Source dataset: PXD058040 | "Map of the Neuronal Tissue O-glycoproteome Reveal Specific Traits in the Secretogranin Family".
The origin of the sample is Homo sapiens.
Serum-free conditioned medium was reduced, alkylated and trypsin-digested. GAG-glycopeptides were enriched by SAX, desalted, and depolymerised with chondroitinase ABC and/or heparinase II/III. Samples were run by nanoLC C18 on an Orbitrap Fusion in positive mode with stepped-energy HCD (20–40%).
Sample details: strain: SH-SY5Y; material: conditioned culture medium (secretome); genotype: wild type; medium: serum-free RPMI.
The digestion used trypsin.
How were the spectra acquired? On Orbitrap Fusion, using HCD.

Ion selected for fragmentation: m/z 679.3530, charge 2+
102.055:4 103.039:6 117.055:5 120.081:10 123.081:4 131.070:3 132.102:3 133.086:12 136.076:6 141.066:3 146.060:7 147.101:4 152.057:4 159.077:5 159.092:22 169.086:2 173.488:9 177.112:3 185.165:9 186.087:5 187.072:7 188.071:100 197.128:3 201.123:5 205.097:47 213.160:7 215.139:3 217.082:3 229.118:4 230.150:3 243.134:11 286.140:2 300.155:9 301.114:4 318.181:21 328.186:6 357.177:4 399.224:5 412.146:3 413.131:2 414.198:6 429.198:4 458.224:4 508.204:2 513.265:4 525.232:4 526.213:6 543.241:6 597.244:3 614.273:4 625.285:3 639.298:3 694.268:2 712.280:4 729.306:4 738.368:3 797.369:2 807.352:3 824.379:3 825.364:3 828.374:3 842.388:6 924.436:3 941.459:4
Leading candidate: GELENADLVVLW
Confidence: confident
Lower-ranked matches: -
PTMs: none
Molecular formula: C62H96N14O20
Monoisotopic mass: 1356.6925 Da
Precursor mass error: -0.8 ppm
Share of listed intensity explained: 41%
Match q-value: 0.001
Protein: Dopamine beta-hydroxylase (DBH, P09172)
Location: 93-104
Neutral mass: 1356.691 Da
Specificity: one end was not made by the enzyme
Order taken from the database: G1-E2
Marked peaks:
102.055 → imm. E
159.077 → a2
159.092 → imm. W
187.072 → b2
205.097 → y1
300.155 → b3
301.114 → int(NAD)
318.181 → y2
328.186 → int(DLV)
357.177 → int(LEN)
399.224 → int(ADLV)
414.198 → int(NADL)
429.198 → b4
525.232 → b5-18
526.213 → b5-17
543.241 → b5
614.273 → b6
712.280 → b7-17
729.306 → b7
824.379 → b8-18
825.364 → b8-17
842.388 → b8
924.436 → b9-17
941.459 → b9